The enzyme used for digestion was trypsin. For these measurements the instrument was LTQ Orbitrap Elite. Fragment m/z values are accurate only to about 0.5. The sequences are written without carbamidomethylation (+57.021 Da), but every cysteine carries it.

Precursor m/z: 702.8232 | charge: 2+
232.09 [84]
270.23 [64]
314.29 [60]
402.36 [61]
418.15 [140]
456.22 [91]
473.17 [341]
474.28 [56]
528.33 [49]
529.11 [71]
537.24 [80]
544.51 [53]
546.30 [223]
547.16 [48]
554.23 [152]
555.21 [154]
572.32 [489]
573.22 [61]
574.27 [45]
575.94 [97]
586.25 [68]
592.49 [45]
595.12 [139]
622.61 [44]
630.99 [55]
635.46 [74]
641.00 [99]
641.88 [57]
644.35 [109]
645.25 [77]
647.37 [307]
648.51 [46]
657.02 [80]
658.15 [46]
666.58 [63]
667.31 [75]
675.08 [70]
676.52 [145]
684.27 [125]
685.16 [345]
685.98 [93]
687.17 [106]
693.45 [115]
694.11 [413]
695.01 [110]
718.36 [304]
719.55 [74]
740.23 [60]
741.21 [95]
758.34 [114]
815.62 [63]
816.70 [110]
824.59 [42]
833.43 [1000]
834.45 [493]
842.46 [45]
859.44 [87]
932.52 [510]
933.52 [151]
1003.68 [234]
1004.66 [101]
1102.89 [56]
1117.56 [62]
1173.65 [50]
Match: DTANAVDATQDAGR
Match confidence: 0.99
Formula: C54H89N19O25
Calculated monoisotopic mass: 1403.6277 Da
Precursor mass error: +3.0 ppm
Share of listed intensity explained: 68%
Bonds covered: 10 of 13
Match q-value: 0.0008
Measured neutral mass: 1403.632 Da
Order not fixed by the main ion series: D1-T2, D11-A12, G13-R14
What each peak is:
- 833.43: y_8
- 932.52: y_9
- 834.45: y_8 13C
- 572.32: b_6
- 694.11: prec-H2O++
- 473.17: b_5
- 647.37: y_6
- 718.36: y_7
- 1003.68: y_10
- 546.30: y_5
- 555.21: b_6-NH3
- 554.23: b_6-H2O
- 933.52: y_9 13C
- 418.15: y_4
- 595.12: y_12++
- 758.34: b_8
- 1004.66: y_10 13C
- 456.22: b_5-NH3
- 859.44: b_9
- 232.09: y_2
- 719.55: y_7 13C
- 270.23: b_3-H2O
- 1117.56: y_11
- 573.22: b_6 13C
- 474.28: b_5 13C
- 1173.65: b_12
- 528.33: y_5-H2O
- 547.16: y_5 13C
- 648.51: y_6 13C
- 842.46: b_9-NH3